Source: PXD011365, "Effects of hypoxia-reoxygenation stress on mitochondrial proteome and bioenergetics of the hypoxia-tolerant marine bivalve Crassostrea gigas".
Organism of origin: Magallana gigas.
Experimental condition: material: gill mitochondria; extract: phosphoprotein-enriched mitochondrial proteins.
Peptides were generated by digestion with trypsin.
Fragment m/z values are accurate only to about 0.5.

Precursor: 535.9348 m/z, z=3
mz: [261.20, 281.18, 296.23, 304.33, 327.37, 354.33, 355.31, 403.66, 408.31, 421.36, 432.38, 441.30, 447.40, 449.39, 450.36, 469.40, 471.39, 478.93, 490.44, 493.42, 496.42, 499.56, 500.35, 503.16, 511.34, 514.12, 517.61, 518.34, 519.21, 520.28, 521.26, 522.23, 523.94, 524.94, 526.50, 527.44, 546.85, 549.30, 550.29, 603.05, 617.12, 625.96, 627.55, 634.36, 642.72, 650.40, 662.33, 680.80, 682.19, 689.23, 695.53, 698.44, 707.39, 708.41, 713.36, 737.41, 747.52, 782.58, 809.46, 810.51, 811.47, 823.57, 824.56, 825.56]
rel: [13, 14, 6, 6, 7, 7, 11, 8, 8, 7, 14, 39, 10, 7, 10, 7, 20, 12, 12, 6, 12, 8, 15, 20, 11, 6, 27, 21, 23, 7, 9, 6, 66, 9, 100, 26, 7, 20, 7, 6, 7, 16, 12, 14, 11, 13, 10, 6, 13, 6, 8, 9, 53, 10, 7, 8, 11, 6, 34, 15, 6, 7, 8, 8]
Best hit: EILGTAQSVGC[+57.0215]SVER - 0.99
Elemental formula: C65H112N20O25S | Mass error: -0.2 ppm | Share of listed intensity explained: 25% | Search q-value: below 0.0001 | Precursor neutral mass: 1604.783 Da | Residues the ladder does not order: E1-L3, G4-T5, S8-V9, S12-V13, E14-R15
Interpreted peaks: 304.33 (y2), 490.44 (y4), 650.40 (y5), 707.39 (y6), 354.33 (y6(2+)), 447.40 (y8(2+)), 511.34 (y9(2+)), 546.85 (y10(2+)), 625.96 (y12(2+)), 713.36 (b7), 450.36 (b9(2+)), 478.93 (b10(2+)), 496.42 (b5-H2O), 695.53 (b7-H2O), 441.30 (b9-H2O(2+)), 708.41 (y6 isotope)